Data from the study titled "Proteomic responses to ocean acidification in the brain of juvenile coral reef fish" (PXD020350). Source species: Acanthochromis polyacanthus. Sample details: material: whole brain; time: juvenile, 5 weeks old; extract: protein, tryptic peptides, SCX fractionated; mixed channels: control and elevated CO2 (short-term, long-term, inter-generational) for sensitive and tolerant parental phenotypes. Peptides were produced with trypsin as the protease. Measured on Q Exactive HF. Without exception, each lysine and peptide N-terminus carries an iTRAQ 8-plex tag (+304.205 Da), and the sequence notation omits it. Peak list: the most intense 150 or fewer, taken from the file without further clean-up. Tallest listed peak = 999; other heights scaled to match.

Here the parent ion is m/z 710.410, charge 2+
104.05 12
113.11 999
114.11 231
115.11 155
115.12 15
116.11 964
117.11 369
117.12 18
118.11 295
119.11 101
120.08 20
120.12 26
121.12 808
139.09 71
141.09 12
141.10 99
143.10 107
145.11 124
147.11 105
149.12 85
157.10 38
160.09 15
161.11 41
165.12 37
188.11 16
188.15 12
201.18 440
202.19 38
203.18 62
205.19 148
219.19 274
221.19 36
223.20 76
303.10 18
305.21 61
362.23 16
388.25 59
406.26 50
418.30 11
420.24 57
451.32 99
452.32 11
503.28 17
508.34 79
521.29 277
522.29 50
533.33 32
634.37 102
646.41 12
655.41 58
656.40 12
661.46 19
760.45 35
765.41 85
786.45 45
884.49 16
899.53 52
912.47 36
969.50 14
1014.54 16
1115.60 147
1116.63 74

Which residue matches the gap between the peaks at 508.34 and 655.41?
It works out to 147.07, which fits phenylalanine (F) (residue mass 147.07).

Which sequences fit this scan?
TDIMFGK
Estimated confidence: 0.99
Competing matches: none in contention

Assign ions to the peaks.
104.05 → M immonium
113.11 → reporter ion
114.11 → reporter ion
115.11 → reporter ion
115.12 → reporter ion
116.11 → reporter ion
117.11 → reporter ion
118.11 → reporter ion
119.11 → reporter ion
120.12 → reporter ion
121.12 → reporter ion
305.21 → intact tag
406.26 → b1
451.32 → y1
452.32 → y1 iso1
503.28 → b2-H2O
508.34 → y2
521.29 → b2
522.29 → b2 iso1
634.37 → b3
655.41 → y3
656.40 → y3 iso1
765.41 → b4
786.45 → y4
884.49 → a5
899.53 → y5
912.47 → b5
969.50 → b6